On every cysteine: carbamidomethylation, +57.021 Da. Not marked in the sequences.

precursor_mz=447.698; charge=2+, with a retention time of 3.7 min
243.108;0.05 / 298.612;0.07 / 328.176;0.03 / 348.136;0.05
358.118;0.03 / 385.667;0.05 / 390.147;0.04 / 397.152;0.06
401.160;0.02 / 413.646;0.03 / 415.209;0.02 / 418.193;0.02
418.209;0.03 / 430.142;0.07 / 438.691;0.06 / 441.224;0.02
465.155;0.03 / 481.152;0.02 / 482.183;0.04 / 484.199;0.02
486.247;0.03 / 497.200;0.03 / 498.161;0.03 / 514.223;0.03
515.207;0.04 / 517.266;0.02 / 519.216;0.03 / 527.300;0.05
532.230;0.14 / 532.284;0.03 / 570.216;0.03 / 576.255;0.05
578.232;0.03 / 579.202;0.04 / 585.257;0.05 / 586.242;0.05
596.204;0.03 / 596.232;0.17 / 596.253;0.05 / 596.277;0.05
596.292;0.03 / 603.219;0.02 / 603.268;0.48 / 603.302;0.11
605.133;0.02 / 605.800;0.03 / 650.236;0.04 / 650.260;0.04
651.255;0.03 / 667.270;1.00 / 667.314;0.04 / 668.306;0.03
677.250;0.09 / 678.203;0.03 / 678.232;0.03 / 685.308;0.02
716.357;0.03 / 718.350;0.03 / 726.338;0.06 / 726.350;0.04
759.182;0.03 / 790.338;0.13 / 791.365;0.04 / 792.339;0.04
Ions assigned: {"298.61": "y(4)^2", "438.69": "parent-18^2", "465.16": "y(3)-17", "482.18": "y(3)", "532.23": "y(4)-64", "579.20": "y(4)-17", "596.23": "y(4)", "603.27": "y(5)-64", "650.24": "y(5)-17", "667.27": "y(5)"}
Shortlist:
- NIANM[Oxidation]CR [likely]
Measured neutral mass: 893.381 Da

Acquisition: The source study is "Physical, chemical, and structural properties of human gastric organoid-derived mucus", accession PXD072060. The study's record names Homo sapiens and Sus scrofa domesticus. Proteins were cut into peptides with trypsin. Run on Bruker Daltonics timsTOF series.